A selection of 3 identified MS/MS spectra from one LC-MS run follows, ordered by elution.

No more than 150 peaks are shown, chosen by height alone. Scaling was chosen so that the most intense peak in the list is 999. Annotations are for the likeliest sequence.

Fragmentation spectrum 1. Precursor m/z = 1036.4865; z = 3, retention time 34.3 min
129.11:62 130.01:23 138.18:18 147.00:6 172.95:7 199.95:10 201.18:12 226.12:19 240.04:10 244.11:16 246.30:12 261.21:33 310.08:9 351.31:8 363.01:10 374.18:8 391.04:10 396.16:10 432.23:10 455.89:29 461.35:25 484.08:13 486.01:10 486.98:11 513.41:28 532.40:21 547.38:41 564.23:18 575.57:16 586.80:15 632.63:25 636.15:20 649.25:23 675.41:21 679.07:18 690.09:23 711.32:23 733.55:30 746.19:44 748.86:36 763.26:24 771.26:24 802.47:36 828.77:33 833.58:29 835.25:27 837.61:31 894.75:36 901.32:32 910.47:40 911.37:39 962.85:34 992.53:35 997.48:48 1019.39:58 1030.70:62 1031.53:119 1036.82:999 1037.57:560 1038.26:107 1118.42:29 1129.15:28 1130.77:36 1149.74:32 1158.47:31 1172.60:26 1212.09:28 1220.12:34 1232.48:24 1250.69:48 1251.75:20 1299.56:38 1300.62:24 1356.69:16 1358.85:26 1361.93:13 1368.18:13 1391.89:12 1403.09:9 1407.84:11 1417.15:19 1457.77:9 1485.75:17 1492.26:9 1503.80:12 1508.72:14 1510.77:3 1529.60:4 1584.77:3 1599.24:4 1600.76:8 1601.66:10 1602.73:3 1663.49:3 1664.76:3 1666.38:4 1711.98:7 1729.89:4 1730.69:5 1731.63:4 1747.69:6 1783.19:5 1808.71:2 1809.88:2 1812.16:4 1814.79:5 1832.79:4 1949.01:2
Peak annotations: 261.21 y2, 432.23 b3, 455.89 b7^2+, 461.35 y4, 532.40 y5, 547.38 b4, 575.57 y11^2+, 675.41 y19^3+, 679.07 b12^2+, 690.09 y13^2+, 733.55 y21^3+, 763.26 b6, 833.58 y8, 910.47 b7, 997.48 b8, 1030.70 prec-18^3+, 1129.15 b20-18^2+, 1149.74 y11, 1250.69 y12, 1251.75 y12 isotope, 1299.56 b11, 1300.62 b11 isotope, 1356.69 b12, 1358.85 b25-18^2+, 1403.09 y26^2+, 1457.77 a13, 1485.75 b13, 1600.76 b14, 1601.66 b14 isotope, 1729.89 b15, 1730.69 b15 isotope
Leading candidate: RFQDSEFSSSQGEDEKTSQTSLTASINK (firm, 99%)
Modified residues: none
Mass error: +1.6 ppm
Cleavages seen: 18 of 27

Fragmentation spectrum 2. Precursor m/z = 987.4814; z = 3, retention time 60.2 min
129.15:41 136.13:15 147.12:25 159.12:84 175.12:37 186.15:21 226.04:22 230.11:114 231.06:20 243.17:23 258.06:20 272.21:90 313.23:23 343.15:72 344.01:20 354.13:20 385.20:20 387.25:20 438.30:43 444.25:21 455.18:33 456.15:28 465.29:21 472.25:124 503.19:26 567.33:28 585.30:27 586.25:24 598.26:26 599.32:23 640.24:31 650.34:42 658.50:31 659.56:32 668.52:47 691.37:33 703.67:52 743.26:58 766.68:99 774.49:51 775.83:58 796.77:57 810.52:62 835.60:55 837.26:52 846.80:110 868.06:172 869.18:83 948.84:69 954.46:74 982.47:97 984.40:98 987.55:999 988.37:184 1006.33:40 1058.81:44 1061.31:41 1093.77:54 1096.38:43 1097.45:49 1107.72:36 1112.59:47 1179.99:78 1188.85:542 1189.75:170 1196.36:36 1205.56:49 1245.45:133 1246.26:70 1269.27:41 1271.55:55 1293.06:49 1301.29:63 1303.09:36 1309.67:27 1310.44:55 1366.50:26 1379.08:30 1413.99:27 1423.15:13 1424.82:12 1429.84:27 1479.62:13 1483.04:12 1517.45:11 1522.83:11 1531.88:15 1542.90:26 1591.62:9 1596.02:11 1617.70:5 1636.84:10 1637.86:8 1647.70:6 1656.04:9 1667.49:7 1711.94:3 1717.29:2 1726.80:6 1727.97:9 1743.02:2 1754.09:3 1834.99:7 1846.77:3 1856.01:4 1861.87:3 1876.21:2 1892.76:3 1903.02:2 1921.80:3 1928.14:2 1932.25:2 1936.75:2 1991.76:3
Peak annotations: 129.15 y1-18, 136.13 Y immonium, 147.12 y1, 159.12 W immonium, 230.11 b2, 343.15 b3, 438.30 y3, 444.25 a4, 455.18 b4-17, 472.25 b4, 567.33 b5-18, 585.30 b5, 774.49 b14^2+, 1061.31 y18^2+, 1188.85 y21^2+, 1245.45 y22^2+, 1366.50 y24^2+, 1423.15 y25^2+, 1542.90 y13, 1726.80 y15
Leading candidate: DNLELPSAEHQAIESSQASVETWKYK (firm, 99%)
Modified residues: none
Mass error: +0.8 ppm
Cleavages seen: 11 of 25

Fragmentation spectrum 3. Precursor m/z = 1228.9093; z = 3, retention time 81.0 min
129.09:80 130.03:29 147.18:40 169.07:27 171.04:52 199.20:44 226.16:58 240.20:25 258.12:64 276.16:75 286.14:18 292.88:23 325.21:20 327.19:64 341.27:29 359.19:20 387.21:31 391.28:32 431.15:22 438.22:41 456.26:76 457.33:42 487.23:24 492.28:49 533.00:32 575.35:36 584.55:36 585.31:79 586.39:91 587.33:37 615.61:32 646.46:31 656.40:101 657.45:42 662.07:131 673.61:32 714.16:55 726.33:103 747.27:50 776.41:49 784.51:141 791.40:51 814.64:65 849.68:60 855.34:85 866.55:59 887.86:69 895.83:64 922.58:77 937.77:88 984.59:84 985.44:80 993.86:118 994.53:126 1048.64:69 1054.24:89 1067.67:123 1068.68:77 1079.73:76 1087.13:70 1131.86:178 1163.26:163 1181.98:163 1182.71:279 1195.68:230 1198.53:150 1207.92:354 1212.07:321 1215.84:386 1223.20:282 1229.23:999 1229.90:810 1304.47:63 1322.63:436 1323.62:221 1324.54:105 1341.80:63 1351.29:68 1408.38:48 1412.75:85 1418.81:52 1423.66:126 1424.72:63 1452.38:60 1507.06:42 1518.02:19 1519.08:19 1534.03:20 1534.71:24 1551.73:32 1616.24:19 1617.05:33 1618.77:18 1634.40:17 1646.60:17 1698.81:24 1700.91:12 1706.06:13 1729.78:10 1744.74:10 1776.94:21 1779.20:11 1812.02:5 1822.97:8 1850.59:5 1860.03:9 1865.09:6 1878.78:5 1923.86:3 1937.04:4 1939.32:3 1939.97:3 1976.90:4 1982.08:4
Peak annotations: 129.09 y1-18, 147.18 y1, 199.20 b2, 258.12 y2-18, 276.16 y2, 327.19 b3, 391.28 y3, 438.22 b4-18, 456.26 b4, 492.28 y4, 585.31 b5, 656.40 b6, 657.45 b6 isotope, 662.07 y12^2+, 726.33 y6, 784.51 b7, 855.34 y7, 937.77 b17^2+, 984.59 b9, 1067.67 b19^2+, 1131.86 b20^2+, 1163.26 y31^3+, 1181.98 b21^2+, 1195.68 y32^3+, 1223.20 prec-18^3+, 1322.63 y12, 1323.62 y12 isotope, 1341.80 b12, 1412.75 b13, 1423.66 y13, 1424.72 y13 isotope, 1534.71 y14-17, 1551.73 y14, 1698.81 y15
Leading candidate: TPKEEAQSLEDLAGFKELFQTPGPSEESM(ox)TDEK (firm, 99%)
Modified residues: oxidation on M29
Mass error: +0.7 ppm
Cleavages seen: 21 of 32

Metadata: The sample is from Homo sapiens. Conditions of this sample: strain: HEK293T; material: cells; extract: GFP-Trap immunoprecipitate, on-bead tryptic digest. Digested with trypsin. Instrument and fragmentation method: Orbitrap Fusion, HCD. Fragments were measured at unit resolution, so match them within 0.5 m/z.